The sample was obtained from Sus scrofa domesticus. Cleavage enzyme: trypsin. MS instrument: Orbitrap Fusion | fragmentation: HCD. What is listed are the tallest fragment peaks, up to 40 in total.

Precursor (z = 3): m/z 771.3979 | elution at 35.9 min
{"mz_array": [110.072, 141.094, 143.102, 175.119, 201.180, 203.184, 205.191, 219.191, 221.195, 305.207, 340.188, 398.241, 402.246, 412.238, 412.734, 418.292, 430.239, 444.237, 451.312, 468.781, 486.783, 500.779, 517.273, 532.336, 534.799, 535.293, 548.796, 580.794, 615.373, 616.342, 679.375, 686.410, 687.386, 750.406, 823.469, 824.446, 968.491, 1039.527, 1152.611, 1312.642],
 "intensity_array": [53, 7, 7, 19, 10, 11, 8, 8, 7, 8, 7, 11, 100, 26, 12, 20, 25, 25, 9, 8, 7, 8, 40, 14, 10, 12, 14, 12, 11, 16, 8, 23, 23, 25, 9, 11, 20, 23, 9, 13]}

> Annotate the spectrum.
110.07 -> imm(H), 175.12 -> y1, 402.25 -> y4, 418.29 -> b1, 444.24 -> b5++, 500.78 -> b6++, 517.27 -> y5, 532.34 -> b2, 580.79 -> b7++, 615.37 -> b3-CH4SO, 616.34 -> y6, 679.38 -> b3, 686.41 -> b4-CH4SO, 687.39 -> y7, 750.41 -> b4, 823.47 -> b5-CH4SO, 824.45 -> y8, 968.49 -> y10, 1039.53 -> y11, 1152.61 -> y12, 1312.64 -> y13

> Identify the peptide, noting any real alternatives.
{"(itraq8)-INM(ox)AHLC(cam)IAGSHAVN(deam)GVAR": "near certain"}

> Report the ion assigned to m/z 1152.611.
The peak at m/z 1152.611 is the ion y12, which here means the last 12 residues (IAGSHAVNGVAR), charge 1+.

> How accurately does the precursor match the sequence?
Taking 771.4017 as the calculated m/z, the error equals -4.9 ppm.